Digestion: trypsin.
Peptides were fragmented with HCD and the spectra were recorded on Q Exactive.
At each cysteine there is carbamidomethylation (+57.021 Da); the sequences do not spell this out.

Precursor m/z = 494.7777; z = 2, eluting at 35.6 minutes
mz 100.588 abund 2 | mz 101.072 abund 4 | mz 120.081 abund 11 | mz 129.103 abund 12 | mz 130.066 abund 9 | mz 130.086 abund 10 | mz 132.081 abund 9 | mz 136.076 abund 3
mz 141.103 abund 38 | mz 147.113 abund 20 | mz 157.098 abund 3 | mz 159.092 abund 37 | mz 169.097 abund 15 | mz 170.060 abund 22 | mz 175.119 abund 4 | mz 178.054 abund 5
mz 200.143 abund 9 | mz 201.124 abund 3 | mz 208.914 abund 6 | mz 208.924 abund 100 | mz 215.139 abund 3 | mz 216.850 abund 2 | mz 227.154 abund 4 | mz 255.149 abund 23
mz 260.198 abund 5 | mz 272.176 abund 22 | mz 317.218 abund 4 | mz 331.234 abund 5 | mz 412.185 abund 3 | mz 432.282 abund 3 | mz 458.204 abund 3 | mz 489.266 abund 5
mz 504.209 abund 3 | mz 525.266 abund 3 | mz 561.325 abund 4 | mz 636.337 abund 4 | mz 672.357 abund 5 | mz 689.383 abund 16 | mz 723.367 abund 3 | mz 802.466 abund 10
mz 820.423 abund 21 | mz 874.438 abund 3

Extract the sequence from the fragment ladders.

Precursor (2+) at m/z 494.7777: neutral mass 987.541 Da.

y series, C-terminal residue first, counted from water plus a proton (19.018):
y1 147.113: +128.095 = K
y2 260.198: +113.085 = L/I
y3 331.234: +71.036 = A
y4 432.282: +101.048 = T
y5 561.325: +129.043 = E
y6 689.383: +128.058 = Q
y7 802.466: +113.083 = L/I
Subtract the last y ion from the whole peptide (MH+): 186.08 = W

Matched peptide: WLQETALK. Calculated mass: 987.539 Da. Note that the steps do not separate L from I.

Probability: 99%
Labelled peaks: 147.113: y1 | 260.198: y2 | 331.234: y3 | 432.282: y4 | 561.325: y5 | 689.383: y6 | 802.466: y7 | 129.103: y1-H2O | 130.086: y1-NH3 | 672.357: y6-NH3 | 272.176: a2 | 101.072: Q immonium | 159.092: W immonium
Likely interfering peptide: APPSFGDLGK [z=2] - 169.097: b2 | 317.218: y3 | 489.266: y5 | 636.337: y6 | 723.367: y7 | 820.423: y8